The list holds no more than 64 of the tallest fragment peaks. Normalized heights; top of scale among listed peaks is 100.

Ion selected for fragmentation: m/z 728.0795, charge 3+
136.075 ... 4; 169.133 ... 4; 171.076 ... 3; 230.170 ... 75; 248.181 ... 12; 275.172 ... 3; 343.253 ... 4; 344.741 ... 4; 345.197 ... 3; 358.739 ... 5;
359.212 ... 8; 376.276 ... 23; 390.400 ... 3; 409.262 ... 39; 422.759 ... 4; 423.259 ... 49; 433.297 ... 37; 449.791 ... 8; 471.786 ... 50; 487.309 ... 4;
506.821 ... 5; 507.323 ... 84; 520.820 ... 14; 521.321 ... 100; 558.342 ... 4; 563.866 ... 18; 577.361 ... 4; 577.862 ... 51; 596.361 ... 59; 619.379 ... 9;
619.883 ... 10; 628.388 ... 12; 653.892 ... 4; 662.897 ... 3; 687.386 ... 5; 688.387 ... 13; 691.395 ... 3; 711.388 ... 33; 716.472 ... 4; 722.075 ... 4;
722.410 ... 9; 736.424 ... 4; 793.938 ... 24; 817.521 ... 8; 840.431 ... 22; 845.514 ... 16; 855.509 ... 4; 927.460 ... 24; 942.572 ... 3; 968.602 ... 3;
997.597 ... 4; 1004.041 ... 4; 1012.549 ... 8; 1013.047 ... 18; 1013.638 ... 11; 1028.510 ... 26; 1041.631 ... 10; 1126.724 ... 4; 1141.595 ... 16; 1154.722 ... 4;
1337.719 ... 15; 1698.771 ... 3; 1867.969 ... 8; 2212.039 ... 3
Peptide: (tmt)-EK(tmt)EPVLTSEDYGK(tmt) [99%]
PTMs: a TMT 6/10/11-plex tag on the N-terminus, a TMT 6/10/11-plex tag on K2 and a TMT 6/10/11-plex tag on K13 | Formula: C89[13C]12H163N18[15N]3O31 | Theoretical neutral mass: 2181.2137 Da | Precursor error: +1.3 ppm | Bond coverage: 12 of 12 | Protein's organism: Homo sapiens | Order not fixed by the main ion series: none
Peak identities: 376.276 = y1; 433.297 = y2; 596.361 = y3; 711.388 = y4; 840.431 = y5; 927.460 = y6; 1028.510 = y7; 1141.595 = y8; 1337.719 = y10; 359.212 = b1; 716.472 = b2; 358.739 = b2^2; 845.514 = b3; 423.259 = b3^2; 942.572 = b4; 471.786 = b4^2; 1041.631 = b5; 521.321 = b5^2; 1154.722 = b6; 577.862 = b6^2; 628.388 = b7^2; 736.424 = b9^2; 793.938 = b10^2; 619.379 = b7-H2O^2; 662.897 = b8-H2O^2; 817.521 = a3; 1013.638 = a5; 1126.724 = a6; 722.075 = precursor-H2O^3; 722.410 = precursor-NH3^3; 487.309 = K(tmt)E internal; 136.075 = Imm-Y; 230.170 = intact tag; 619.883 = b7-H2O^2 M+1

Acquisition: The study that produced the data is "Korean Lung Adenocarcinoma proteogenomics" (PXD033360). Organism(s): Homo sapiens. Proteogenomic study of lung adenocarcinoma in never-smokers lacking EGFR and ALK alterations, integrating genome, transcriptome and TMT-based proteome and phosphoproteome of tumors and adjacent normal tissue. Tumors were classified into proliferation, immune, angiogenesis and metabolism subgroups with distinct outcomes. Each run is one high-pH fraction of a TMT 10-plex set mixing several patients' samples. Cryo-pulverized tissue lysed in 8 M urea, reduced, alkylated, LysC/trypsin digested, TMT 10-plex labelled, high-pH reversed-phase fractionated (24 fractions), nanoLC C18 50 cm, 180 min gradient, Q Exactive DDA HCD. Sample details: material: lung tissue; clinical group: never-smoker lung adenocarcinoma without EGFR or ALK alteration; extract: tryptic peptides, high-pH reversed-phase fraction, global proteome; fraction: 6. The peptides result from digestion with trypsin. How were the spectra acquired? On Q Exactive, using HCD.